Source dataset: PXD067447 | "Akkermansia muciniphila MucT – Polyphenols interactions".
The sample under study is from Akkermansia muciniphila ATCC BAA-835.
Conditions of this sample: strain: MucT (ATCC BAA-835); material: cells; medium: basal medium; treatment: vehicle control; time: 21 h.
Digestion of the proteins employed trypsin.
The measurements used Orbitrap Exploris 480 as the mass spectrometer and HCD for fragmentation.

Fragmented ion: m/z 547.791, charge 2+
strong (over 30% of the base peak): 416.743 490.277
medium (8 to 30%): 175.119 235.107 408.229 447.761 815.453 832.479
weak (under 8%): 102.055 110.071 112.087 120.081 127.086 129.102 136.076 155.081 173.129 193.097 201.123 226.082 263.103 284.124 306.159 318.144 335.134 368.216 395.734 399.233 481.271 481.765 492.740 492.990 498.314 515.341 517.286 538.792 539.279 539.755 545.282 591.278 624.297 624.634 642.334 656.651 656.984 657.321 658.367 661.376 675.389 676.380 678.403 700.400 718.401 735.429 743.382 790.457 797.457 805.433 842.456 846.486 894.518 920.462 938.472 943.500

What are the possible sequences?
DFPGYALRR [99%]

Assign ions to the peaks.
175.119: y1+, 515.341: y4+, 678.403: y5+, 735.429: y6+, 368.216: y6++, 832.479: y7+, 416.743: y7++, 490.277: y8++, 263.103: b2+, 920.462: b8+, 498.314: y4-NH3+, 661.376: y5-NH3+, 718.401: y6-NH3+, 815.453: y7-NH3+, 408.229: y7-NH3++, 481.765: y8-NH3++, 235.107: a2+, 539.279: precursor-NH3++, 127.086: int PG-CO, 155.081: int PG, 318.144: int PGY, 658.367: int PGYALR, 112.087: immonium R-NH3, 120.081: immonium F, 136.076: immonium Y

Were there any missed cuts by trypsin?
1 in total, after R8.